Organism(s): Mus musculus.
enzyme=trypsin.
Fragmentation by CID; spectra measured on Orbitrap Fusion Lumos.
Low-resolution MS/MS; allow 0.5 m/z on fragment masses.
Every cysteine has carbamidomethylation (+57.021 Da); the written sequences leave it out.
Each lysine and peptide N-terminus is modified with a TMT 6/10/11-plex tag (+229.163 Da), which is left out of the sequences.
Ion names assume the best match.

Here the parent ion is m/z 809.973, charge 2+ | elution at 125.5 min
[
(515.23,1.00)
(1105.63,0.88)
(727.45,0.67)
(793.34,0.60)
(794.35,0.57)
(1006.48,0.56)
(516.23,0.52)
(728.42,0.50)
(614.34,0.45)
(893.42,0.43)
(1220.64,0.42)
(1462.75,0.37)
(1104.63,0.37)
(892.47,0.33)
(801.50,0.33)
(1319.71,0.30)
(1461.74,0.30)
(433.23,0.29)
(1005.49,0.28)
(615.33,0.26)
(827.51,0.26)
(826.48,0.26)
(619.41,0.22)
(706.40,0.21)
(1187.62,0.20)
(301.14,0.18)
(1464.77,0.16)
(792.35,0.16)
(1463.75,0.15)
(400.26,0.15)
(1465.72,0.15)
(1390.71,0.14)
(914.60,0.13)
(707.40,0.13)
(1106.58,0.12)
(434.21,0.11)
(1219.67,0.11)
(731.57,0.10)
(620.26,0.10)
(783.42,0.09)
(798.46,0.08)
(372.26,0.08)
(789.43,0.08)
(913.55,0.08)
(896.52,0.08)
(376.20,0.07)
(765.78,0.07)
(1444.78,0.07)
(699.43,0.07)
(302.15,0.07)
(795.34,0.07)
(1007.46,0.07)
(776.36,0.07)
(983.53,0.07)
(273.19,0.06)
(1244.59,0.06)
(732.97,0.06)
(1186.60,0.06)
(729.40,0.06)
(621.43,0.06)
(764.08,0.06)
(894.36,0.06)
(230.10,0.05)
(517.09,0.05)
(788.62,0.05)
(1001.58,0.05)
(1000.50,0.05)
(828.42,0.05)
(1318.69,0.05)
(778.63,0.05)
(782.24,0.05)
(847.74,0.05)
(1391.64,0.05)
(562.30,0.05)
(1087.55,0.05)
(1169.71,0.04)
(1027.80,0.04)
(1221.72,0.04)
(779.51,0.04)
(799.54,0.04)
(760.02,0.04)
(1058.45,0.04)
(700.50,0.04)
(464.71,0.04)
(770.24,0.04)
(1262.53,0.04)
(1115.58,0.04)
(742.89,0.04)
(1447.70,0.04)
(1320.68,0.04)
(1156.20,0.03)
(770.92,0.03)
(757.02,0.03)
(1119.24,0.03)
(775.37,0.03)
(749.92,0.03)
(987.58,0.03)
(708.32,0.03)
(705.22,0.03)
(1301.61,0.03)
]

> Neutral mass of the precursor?
Using (m/z − 1.00728) × 2, the mass is 1617.931 Da.

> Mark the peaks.
a1 at 273.19, b1 at 301.14, a2 at 372.26, y1 at 376.20, b2 at 400.26, y2 at 433.23, y2 isotope at 434.21, b3 at 515.23, y3 at 562.30, b4 at 614.34, y4 at 619.41, y4 isotope at 620.26, a5 at 699.43, y5 at 706.40, b5 at 727.45, y6-H2O at 775.37, y6-NH3 at 776.36, y6 at 793.34, a6 at 798.46, b6 at 826.48, y7 at 892.47, b7 at 913.55, y8-H2O at 987.58, b8 at 1000.50, y8 at 1005.49, y9-NH3 at 1087.55, y9 at 1104.63, b10 at 1186.60, y10 at 1219.67, y11-NH3 at 1301.61, y11 at 1318.69

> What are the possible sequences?
AVDVLVSSGEGK
Certainty: 99%

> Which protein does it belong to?
Proliferation-associated protein 2G4 (Pa2g4, P50580), residues 225 to 236.

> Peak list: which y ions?
y1, y2, y3, y4, y5, y6, y7, y8, y9, y10 and y11.

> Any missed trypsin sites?
No.